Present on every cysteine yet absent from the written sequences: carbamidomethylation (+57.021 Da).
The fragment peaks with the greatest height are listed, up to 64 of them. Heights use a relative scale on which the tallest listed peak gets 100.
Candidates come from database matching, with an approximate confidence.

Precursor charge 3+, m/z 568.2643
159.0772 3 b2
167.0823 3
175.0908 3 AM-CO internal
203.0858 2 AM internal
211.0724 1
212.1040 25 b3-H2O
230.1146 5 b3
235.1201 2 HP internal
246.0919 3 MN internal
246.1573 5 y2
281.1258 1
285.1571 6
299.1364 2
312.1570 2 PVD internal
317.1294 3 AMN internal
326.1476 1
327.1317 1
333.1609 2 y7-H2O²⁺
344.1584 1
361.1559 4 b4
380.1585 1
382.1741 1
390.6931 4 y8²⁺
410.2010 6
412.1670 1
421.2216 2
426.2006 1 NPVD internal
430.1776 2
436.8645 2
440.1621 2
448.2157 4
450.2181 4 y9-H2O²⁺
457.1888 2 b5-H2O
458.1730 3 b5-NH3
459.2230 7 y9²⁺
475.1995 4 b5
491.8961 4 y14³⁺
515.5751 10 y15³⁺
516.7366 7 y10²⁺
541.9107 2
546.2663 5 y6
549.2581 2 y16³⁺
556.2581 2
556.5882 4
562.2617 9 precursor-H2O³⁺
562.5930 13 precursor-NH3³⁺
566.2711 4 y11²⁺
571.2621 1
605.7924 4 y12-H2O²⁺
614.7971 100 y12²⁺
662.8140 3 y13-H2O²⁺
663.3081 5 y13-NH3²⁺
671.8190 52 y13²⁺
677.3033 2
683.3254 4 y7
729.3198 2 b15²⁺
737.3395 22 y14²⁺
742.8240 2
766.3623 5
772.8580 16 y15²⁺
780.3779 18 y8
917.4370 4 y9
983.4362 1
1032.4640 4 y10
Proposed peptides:
#1 GTAMNPVDHPHGGGEGR[Methyl] - 60%
#2 GTAMNPVDHPHGGGE[Methyl]GR - 30%
The fragments leave the site open.
Taxon: Escherichia coli
Measured neutral mass: 1701.771 Da

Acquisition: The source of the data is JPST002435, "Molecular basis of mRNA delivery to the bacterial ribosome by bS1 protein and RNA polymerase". Biological source: Escherichia coli. Sample conditions: fraction: peptide SEC fraction 11. The proteins were cleaved with trypsin. For these measurements the instrument was Orbitrap Fusion Lumos and fragmentation was done by HCD.